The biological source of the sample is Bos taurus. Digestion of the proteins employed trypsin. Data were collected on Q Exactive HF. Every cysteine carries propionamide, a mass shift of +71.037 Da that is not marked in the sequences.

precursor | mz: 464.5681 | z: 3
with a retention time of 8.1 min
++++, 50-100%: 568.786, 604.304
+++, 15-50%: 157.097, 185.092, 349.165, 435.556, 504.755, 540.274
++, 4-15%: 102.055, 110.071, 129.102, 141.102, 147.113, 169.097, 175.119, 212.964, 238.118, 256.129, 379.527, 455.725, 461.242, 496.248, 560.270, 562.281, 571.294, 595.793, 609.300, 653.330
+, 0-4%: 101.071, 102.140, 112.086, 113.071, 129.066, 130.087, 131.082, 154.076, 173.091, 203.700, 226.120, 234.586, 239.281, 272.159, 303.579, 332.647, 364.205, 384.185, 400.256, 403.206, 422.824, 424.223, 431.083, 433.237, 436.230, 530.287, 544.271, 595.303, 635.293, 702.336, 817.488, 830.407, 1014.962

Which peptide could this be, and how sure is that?
SPAGASGHRPGAGGGR [high, 99%]

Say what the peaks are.
101.071 → int. AG-CO
110.071 → imm H
112.086 → imm R-NH3
129.066 → int. AG
141.102 → int. PA-CO
157.097 → a2
169.097 → int. PA
175.119 → y1
185.092 → b2
226.120 → int. PAG
238.118 → b3-H2O
256.129 → b3
364.205 → y8 2+
379.527 → y13 3+
384.185 → b5
403.206 → y14 3+
435.556 → y15 3+
461.242 → y10 2+
496.248 → y11-NH3 2+
504.755 → y11 2+
540.274 → y12 2+
560.270 → y13-NH3 2+
568.786 → y13 2+
571.294 → y7
595.303 → y14-H2O 2+
595.793 → y14-NH3 2+
604.304 → y14 2+